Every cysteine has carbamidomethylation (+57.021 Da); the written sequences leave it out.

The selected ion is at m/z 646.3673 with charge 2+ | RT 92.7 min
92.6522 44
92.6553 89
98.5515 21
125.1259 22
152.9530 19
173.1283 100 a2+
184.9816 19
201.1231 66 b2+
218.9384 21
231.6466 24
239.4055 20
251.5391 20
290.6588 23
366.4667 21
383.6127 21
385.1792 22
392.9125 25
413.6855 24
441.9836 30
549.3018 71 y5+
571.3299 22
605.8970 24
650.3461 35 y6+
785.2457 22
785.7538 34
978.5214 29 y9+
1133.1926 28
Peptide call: SILSLQTPTGFK
Confidence: good, 90%
Monoisotopic mass: 1290.7184 Da | Matched intensity: 34% | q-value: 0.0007 | Protein: arylamine N-acetyltransferase (NAT1, A0A671XAB8) | Protein positions: 221-232 | Stretches of unproven order: S1-I2, S4-Q6, P8-K12

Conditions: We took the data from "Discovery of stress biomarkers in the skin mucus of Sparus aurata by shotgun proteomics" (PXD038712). Organism(s): Sparus aurata. Sample details: material: skin mucus; treatment: hypoxia. Proteolytic enzyme: trypsin. Instrument for these spectra: Q Exactive.